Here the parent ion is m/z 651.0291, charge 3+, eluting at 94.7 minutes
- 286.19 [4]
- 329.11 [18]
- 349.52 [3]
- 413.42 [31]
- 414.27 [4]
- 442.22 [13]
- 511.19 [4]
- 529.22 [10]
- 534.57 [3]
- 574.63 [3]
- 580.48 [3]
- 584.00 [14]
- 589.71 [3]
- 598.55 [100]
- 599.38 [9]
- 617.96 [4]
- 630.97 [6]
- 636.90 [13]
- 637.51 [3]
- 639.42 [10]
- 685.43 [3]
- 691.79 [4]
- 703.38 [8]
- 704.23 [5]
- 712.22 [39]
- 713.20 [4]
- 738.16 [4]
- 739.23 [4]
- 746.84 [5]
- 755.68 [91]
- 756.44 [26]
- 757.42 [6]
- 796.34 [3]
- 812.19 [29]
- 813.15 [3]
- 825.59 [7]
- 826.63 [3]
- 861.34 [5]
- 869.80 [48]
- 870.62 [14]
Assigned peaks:
825.59 → y7
413.42 → y7^2+
598.55 → y11^2+
712.22 → y13^2+
755.68 → y14^2+
812.19 → y15^2+
869.80 → y16^2+
329.11 → b3
442.22 → b4
529.22 → b5
286.19 → y2-NH3
511.19 → b5-H2O
826.63 → y7 isotope
Potential peptides:
1) [Carbamyl]-GIDLSQVPTGDPLGRVRK 40%
Measured neutral mass: 1950.065 Da

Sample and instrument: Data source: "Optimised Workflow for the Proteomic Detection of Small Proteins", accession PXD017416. Taxon: Bacillus subtilis subsp. subtilis str. 168. Sample conditions: strain: 168 trp+; material: cells; extract: Lys-C digest; method: LTQ Orbitrap Elite, CID. MS/MS fragmentation: CID. The fragment scans are low resolution (about ±0.5 m/z).